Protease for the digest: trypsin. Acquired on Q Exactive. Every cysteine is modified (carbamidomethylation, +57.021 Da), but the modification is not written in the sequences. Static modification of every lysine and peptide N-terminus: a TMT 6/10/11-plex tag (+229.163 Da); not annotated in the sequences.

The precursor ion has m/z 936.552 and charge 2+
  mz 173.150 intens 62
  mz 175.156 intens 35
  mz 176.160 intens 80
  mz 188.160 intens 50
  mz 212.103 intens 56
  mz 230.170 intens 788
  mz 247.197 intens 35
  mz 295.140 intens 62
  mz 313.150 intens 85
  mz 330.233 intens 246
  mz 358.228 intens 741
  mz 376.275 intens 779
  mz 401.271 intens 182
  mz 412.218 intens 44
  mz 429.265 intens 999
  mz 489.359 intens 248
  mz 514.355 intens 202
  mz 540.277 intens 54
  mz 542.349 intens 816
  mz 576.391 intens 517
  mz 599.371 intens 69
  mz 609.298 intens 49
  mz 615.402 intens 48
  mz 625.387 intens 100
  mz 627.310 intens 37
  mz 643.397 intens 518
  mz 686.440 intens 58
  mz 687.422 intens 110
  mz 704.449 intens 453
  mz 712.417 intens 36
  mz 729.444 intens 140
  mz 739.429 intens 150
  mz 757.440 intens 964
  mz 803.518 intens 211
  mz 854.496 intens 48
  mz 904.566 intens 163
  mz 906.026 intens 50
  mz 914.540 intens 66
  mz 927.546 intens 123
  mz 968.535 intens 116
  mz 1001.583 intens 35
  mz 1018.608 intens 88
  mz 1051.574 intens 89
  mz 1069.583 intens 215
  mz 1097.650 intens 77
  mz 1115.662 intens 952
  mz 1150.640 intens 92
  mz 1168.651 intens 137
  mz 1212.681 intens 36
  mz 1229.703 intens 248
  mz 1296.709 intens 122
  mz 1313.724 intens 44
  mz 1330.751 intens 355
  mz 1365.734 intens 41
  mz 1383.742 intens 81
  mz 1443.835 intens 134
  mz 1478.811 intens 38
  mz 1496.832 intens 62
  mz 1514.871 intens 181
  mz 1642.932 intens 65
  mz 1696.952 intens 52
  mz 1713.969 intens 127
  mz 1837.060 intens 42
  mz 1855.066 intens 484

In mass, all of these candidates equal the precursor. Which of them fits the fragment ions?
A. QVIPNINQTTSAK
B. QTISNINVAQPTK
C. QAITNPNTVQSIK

QAITNPNTVQSIK, choice C. Looking at matched b and y ions, we get 4 for A, 4 for B and 24 for C.

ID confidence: very strong, 99%
Ions assigned: 212.10 = NP internal, 230.17 = whole tag, 295.14 = TNP-H2O internal, 313.15 = TNP internal, 330.23 = a1, 358.23 = b1, 376.28 = y1, 401.27 = a2, 412.22 = PNTV internal, 429.27 = b2, 489.36 = y2, 514.36 = a3, 540.28 = PNTVQ internal, 542.35 = b3, 576.39 = y3, 615.40 = a4, 625.39 = b4-H2O, 627.31 = PNTVQS internal, 643.40 = b4, 686.44 = y4-H2O, 687.42 = y4-NH3, 704.45 = y4, 729.44 = a5, 739.43 = b5-H2O, 757.44 = b5, 803.52 = y5, 854.50 = b6, 904.57 = y6, 927.55 = p-H2O(2+), 968.54 = b7, 1001.58 = y7-NH3, 1018.61 = y7, 1051.57 = b8-H2O, 1069.58 = b8, 1097.65 = y8-H2O, 1115.66 = y8, 1150.64 = b9-H2O, 1168.65 = b9, 1212.68 = y9-NH3, 1229.70 = y9, 1296.71 = b10, 1313.72 = y10-NH3, 1330.75 = y10, 1365.73 = b11-H2O, 1383.74 = b11, 1443.84 = y11, 1478.81 = b12-H2O, 1496.83 = b12, 1514.87 = y12